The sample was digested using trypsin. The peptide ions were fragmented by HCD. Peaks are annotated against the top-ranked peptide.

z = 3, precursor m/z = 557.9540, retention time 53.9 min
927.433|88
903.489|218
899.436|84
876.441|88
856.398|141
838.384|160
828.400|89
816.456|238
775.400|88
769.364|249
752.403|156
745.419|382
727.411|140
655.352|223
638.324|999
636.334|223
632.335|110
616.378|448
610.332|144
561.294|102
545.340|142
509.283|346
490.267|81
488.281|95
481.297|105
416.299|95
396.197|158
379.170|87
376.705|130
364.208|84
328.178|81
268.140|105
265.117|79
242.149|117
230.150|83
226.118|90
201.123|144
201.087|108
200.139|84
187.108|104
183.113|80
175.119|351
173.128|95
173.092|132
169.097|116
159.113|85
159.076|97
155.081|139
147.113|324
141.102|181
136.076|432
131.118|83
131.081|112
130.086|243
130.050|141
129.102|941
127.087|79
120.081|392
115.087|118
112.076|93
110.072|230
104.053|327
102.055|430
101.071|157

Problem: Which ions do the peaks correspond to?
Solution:
m/z 147.113: y1+
m/z 416.299: y3+
m/z 545.340: y4+
m/z 616.378: y5+
m/z 745.419: y6+
m/z 816.456: y7+
m/z 903.489: y8+
m/z 268.140: b2+
m/z 396.197: b3+
m/z 509.283: b4+
m/z 638.324: b5+
m/z 769.364: b6+
m/z 856.398: b7+
m/z 927.433: b8+
m/z 129.102: y1-H2O+
m/z 130.086: y1-NH3+
m/z 200.139: y3-NH3++
m/z 727.411: y6-H2O+
m/z 364.208: y6-H2O++
m/z 379.170: b3-NH3+
m/z 838.384: b7-H2O+
m/z 610.332: a5+
m/z 828.400: a7+
m/z 899.436: a8+
m/z 131.081: int(SA-CO)
m/z 159.076: int(SA)
m/z 173.092: int(AE-CO)
m/z 201.087: int(AE)
m/z 242.149: int(QL)
m/z 101.071: imm. Q
m/z 102.055: imm. E
m/z 104.053: imm. M

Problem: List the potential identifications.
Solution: [Gln->pyro-Glu]-QRQLEMSAEAERLK
Confidence in the match: 99%